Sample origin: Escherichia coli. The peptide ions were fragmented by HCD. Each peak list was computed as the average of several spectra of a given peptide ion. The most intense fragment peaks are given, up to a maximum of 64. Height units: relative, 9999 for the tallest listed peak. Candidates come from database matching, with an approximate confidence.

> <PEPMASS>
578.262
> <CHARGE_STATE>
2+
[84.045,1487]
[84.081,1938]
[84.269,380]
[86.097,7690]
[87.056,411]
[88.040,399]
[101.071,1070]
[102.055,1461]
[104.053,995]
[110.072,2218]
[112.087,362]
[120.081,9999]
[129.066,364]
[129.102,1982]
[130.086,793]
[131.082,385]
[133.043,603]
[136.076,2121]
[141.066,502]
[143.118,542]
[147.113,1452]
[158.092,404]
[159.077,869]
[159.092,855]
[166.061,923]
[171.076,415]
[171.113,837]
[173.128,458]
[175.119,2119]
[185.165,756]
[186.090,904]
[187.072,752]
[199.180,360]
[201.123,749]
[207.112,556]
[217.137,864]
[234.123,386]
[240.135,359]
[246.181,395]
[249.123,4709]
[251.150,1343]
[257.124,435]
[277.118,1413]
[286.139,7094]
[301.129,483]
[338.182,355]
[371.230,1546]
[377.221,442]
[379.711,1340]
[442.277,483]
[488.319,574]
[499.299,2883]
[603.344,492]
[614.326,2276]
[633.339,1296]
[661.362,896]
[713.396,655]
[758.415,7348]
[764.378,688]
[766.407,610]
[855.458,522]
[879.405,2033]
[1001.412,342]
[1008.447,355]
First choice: FEN(deam)MGAQMVK
Confidence in the match: 99%
Theoretical neutral mass: 1154.5100 Da; Share of listed intensity explained: 36%; Protein: Chaperonin GroEL (groEL, P0A6F5); Species: Escherichia coli; Stretches of unproven order: G5-Q7
Marked peaks: y1 = 147.113, y2 = 246.181, y3 = 377.221, y6 = 633.339, y7 = 764.378, y8 = 879.405, y9 = 1008.447, b2 = 277.118, y1-H2O = 129.102, y1-NH3 = 130.086, a2 = 249.123, internal GAQ = 257.124, imm. E-H2O = 84.045, imm. K-NH3 = 84.081, imm. Q = 101.071, imm. E = 102.055, imm. M = 104.053, imm. F = 120.081